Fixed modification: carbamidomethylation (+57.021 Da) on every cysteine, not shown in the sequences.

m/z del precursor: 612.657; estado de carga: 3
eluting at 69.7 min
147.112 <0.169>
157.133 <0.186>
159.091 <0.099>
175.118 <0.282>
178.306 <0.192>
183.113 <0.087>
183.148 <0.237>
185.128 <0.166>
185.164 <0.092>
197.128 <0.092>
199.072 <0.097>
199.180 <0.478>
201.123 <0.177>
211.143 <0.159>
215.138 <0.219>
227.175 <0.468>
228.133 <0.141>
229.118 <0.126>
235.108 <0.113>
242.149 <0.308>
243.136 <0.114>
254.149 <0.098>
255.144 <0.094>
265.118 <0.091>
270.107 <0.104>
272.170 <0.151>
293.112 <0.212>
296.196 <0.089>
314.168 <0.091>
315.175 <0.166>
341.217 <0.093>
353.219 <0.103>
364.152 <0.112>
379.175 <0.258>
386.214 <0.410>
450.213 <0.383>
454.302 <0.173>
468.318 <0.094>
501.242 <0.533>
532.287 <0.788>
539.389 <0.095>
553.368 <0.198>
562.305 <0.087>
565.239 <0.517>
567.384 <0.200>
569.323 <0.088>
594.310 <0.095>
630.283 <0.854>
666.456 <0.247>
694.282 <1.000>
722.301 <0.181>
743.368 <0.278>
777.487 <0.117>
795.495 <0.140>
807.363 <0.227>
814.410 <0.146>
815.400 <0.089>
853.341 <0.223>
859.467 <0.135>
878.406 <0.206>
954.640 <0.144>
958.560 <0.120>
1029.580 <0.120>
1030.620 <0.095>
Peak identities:
| m/z | ion |
|---|---|
| 175.118 | y1 |
| 199.180 | a2 |
| 227.175 | b2 |
| 314.168 | internal EAI |
| 315.175 | y3-CH4SO |
| 341.217 | internal LQV |
| 364.152 | internal YEA |
| 379.175 | y3 |
| 386.214 | y4-CH4SO |
| 450.213 | y4 |
| 454.302 | internal LLQV |
| 468.318 | b4 |
| 501.242 | y5-CH4SO |
| 539.389 | a5 |
| 565.239 | y5 |
| 567.384 | b5 |
| 630.283 | y6-CH4SO |
| 666.456 | b6 |
| 694.282 | y6 |
| 743.368 | y7-CH4SO |
| 807.363 | y7 |
| 814.410 | y8-CH4SO |
| 878.406 | y8 |
| 958.560 | b8 |
ID: ILLQVVYEAIEDAGM[Oxidation]R (confidence 0.50); or IILQVVYEAIEDAGM[Oxidation]R (confidence 0.50)
The sequence fits with Ile and with Leu.
Observed mass: 1834.949 Da

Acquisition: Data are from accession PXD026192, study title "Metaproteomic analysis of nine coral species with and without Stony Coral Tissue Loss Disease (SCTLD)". The sample: organism: Meandrina meandrites; material: coral nubbin (tissue with skeleton). The peptides come from proteins digested with trypsin. The experiment used Orbitrap Fusion Lumos as its mass spectrometer.